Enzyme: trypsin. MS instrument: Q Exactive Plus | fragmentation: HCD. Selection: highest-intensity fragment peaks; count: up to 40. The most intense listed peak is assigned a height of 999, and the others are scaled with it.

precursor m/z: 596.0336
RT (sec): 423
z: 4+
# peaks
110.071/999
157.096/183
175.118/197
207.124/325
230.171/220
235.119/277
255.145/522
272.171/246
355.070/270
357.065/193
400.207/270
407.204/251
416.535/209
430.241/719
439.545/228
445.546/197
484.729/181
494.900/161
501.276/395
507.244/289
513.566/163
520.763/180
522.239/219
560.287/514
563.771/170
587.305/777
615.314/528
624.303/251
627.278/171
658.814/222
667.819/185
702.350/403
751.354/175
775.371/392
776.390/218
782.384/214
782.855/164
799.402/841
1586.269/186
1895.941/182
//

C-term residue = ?
That is arginine (R).

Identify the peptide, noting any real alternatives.
[TMT6plex]-SQDSQHTPHSM[Oxidation]TPSNASAPR
Match confidence: 0.99

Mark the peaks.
{"Imm-H": 110.07, "y8": 799.40, "y4": 430.24, "y6": 615.31, "y2-NH3": 255.15, "b3": 560.29, "y7": 702.35, "y5": 501.28, "b5": 775.37, "int PH-CO": 207.12, "b7^2+": 507.24, "int PH": 235.12, "y8^2+": 400.21, "b9^2+": 624.30, "y2": 272.17, "b10-H2O^2+": 658.81, "whole tag": 230.17, "y8-NH3": 782.38, "b9^3+": 416.54, "y1": 175.12, "b10^3+": 445.55, "b10^2+": 667.82, "y12-H2O^2+": 627.28, "b12-H2O^2+": 782.86}